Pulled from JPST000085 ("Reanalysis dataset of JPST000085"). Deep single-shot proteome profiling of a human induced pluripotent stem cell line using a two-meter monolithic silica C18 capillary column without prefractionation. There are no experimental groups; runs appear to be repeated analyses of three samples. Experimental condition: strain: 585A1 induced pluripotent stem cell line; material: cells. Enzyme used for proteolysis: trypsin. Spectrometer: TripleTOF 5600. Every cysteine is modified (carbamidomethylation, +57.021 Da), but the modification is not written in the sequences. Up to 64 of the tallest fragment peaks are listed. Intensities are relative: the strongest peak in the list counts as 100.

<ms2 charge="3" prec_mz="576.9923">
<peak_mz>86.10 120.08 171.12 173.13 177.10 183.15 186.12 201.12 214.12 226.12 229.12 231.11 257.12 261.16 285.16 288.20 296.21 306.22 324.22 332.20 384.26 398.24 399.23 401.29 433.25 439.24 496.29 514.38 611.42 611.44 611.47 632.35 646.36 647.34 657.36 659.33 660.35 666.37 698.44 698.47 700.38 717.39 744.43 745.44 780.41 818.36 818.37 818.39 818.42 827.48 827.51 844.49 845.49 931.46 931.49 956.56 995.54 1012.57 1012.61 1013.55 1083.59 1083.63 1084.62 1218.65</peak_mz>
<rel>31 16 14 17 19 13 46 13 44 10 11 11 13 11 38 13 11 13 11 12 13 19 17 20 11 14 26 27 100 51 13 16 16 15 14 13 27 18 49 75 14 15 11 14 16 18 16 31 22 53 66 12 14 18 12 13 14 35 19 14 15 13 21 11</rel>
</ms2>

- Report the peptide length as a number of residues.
  The peptide has 16 residues.

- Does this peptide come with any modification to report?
  No modification to report.

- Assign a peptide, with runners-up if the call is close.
    NVAIFTAGQESPIILR (99%)

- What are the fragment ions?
  * 288.20 = y2
* 401.29 = y3
* 514.38 = y4
* 611.42 = y5
* 306.22 = y5^2
* 827.51 = y7
* 1012.57 = y9
* 1083.63 = y10
* 666.37 = y12^2
* 214.12 = b2
* 285.16 = b3
* 398.24 = b4
* 646.36 = b6
* 717.39 = b7
* 384.26 = y3-NH3
* 995.54 = y9-NH3
* 657.36 = y12-H2O^2
* 700.38 = b7-NH3
* 186.12 = a2
* 332.20 = int AIF
* 433.25 = int AIFT
* 86.10 = imm. L/I